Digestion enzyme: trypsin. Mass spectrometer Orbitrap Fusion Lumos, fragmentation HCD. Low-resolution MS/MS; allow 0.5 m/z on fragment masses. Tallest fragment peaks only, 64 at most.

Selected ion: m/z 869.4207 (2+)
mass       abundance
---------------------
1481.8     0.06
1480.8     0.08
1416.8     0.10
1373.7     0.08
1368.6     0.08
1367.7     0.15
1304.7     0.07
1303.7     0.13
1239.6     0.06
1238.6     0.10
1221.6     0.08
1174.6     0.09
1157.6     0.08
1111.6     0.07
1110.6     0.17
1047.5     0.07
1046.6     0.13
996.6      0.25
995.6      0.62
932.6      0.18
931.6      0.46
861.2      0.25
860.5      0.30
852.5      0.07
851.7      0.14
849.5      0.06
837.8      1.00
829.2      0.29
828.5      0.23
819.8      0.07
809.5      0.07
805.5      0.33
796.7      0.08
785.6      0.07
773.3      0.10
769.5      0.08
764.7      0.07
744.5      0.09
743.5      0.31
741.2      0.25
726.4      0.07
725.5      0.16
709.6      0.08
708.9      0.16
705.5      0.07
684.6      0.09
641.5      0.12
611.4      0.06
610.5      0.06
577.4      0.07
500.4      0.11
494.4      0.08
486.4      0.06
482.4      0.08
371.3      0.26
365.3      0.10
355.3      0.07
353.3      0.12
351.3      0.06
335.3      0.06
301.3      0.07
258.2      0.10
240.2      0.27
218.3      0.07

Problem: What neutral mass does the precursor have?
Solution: 1736.827 Da [(m/z − 1.00728) × 2].

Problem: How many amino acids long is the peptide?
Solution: 14 amino acid residues.

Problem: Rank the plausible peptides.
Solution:
- EKLEQDPEKFEM(ox)AK, very strong

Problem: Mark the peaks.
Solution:
218.3: y2
365.3: y3
494.4: y4
641.5: y5
769.5: y6
995.6: y8
1110.6: y9
1238.6: y10
1367.7: y11
684.6: y11^2
1480.8: y12
741.2: y12^2
258.2: b2
371.3: b3
500.4: b4
743.5: b6
1373.7: b11
1221.6: y10-17
240.2: b2-18
353.3: b3-18
482.4: b4-18
610.5: b5-18
611.4: b5-17
725.5: b6-18
860.5: precursor-18^2
744.5: b6 iso1
996.6: y8 iso1
1111.6: y9 iso1
1239.6: y10 iso1
1368.6: y11 iso1
1481.8: y12 iso1

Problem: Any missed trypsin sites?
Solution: 2 in total, after K2 and K9.